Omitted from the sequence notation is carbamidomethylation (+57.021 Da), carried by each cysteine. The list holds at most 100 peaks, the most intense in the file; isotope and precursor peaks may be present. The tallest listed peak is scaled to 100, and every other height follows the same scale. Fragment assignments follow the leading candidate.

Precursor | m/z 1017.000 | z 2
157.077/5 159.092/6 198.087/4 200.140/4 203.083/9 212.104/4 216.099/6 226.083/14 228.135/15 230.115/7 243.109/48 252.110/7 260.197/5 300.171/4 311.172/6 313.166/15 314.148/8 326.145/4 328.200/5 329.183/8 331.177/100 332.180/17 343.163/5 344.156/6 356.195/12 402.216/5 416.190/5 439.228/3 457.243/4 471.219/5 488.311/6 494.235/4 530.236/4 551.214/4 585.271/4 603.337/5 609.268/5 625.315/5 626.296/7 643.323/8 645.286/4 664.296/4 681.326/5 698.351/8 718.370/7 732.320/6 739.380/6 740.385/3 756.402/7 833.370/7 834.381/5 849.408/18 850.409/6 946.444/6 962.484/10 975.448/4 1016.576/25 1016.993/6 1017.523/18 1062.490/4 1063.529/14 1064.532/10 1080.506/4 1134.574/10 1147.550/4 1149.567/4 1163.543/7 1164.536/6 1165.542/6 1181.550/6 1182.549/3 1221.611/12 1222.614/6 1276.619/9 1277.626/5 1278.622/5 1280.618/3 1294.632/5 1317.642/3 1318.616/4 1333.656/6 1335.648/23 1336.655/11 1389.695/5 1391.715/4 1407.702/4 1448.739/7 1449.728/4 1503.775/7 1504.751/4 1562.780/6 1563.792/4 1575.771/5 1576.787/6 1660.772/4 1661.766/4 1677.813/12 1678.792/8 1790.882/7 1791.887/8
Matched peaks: b2-17 (226.08); b2 (243.11); y2 (260.20); a3 (328.20); int(IDN) (343.16); b3 (356.20); b4 (471.22); y4 (488.31); b5 (585.27); y5 (603.34); b6-17 (681.33); b6 (698.35); y6 (718.37); y7 (849.41); y7 M+1 (850.41); y8 (962.48); y9 (1063.53); y9 M+1 (1064.53); y10 (1134.57); y11 (1221.61); y11 M+1 (1222.61); y12-18 (1317.64); y12-17 (1318.62); y12 (1335.65); y12 M+1 (1336.66); y13 (1448.74); y14 (1562.78); y14 M+1 (1563.79); y15-17 (1660.77); y15-17 M+1 (1661.77); y15 (1677.81); y16 (1790.88); y16 M+1 (1791.89)
Leading candidate: NQIDNLNSATIMDDDLIK
Probability correct: 0.99
Explained intensity: 37%; Bond coverage: 14 of 17; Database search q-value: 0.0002; Observed mass: 2031.985 Da
Likely also present: INTQWLLTSGTTEANAWK/2 at m/z 1017.52, with b2 (228.14); b3 (329.18); b4 (457.24); b5 (643.32); y13 (1391.72)

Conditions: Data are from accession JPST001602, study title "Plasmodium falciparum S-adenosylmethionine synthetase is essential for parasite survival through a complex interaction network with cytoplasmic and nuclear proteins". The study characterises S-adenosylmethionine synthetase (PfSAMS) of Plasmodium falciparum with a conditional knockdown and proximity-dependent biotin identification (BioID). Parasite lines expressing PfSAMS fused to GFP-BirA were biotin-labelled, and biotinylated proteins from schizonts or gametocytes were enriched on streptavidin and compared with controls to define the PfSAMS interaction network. Enzymatic digestion was performed using trypsin. The fragmentation method was HCD.